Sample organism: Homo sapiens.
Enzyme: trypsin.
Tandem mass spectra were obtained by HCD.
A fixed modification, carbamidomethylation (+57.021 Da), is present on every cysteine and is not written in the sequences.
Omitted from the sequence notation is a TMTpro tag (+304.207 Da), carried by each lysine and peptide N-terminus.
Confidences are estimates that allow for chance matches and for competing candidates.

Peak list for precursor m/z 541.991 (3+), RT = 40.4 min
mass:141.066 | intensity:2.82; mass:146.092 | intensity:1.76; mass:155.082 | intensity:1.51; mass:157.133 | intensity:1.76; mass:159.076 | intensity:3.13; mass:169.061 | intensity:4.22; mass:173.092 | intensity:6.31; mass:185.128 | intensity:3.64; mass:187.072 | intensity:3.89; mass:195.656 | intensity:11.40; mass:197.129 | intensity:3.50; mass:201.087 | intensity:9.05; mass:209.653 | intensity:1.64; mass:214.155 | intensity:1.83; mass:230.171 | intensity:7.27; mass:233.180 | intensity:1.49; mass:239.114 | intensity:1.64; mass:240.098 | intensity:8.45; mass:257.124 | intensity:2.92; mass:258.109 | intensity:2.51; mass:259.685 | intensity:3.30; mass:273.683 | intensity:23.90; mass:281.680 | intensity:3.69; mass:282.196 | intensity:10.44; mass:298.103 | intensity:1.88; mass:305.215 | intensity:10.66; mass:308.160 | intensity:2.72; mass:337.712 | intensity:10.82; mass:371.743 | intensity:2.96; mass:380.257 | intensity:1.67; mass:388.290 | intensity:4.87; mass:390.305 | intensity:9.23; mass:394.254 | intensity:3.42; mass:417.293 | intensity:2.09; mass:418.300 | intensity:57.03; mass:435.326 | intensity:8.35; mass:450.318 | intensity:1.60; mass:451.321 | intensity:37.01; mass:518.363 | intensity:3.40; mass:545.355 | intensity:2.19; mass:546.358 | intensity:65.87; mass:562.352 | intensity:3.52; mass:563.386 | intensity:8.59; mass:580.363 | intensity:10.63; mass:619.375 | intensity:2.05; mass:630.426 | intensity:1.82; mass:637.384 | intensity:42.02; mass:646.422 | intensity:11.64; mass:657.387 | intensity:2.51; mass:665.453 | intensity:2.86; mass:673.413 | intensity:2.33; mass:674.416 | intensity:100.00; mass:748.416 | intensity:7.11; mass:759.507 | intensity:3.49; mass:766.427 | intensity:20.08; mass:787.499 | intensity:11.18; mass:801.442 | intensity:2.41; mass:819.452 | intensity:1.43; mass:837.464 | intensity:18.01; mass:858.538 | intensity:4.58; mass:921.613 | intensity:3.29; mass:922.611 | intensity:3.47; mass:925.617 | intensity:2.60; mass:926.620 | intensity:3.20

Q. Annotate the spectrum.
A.
- y1 +K, 451.32
- y2 +E, 580.36
- y3 +G, 637.38
- y4 +E, 766.43
- y5 +A, 837.46
- b1 +I, 418.30
- b2 +Q, 546.36
- b3 +Q, 674.42
- b4 +I, 787.50
- b5 +A, 858.54
- y2-H2O, 562.35
- y2-H2O++, 281.68
- y3-H2O, 619.38
- y4-H2O, 748.42
- y5-H2O, 819.45
- b3-NH3, 657.39
- a1, 390.31
- a2, 518.36
- a3, 646.42
- a4, 759.51
- int(IA-CO), 157.13
- int(EG-CO), 159.08
- int(EG-H2O), 169.06
- int(AE-CO), 173.09
- int(IA), 185.13
- int(EG), 187.07
- int(AE), 201.09
- int(AEG-H2O), 240.10
- int(QQ), 257.12
- int(AEG), 258.11
- tag ion, 305.22

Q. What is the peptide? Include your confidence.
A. IQQIAEGEK - secure, 99%

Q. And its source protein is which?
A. Flotillin-2 (FLOT2, Q14254), residues 297 to 305.

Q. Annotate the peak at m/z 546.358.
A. Ion: b2. m/z: 546.358. Corresponds to the first 2 residues (IQ), charge 1+.